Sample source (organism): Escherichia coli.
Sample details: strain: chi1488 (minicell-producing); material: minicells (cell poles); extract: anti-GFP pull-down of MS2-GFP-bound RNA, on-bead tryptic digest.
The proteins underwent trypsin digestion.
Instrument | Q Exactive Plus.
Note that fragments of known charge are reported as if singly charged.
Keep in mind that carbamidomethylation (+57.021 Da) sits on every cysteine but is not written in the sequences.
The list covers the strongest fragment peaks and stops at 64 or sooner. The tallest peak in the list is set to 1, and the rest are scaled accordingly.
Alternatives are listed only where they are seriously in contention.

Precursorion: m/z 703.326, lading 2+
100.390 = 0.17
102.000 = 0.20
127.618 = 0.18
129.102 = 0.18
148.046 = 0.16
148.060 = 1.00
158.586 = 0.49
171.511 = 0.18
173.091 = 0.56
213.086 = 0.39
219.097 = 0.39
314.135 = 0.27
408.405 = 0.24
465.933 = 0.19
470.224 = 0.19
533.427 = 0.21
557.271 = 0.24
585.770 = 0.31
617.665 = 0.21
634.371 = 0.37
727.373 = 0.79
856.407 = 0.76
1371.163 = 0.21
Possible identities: {"NAKNEAVETETAE": "strong"}
PTMs: none; Molecular formula: C56H92N16O26; Explained intensity: 54%
Ions assigned:
148.060: y1
173.091: int. TA
219.097: y2
470.224: b9-H2O^2
557.271: b5
585.770: b11-NH3^2
727.373: b7
856.407: b8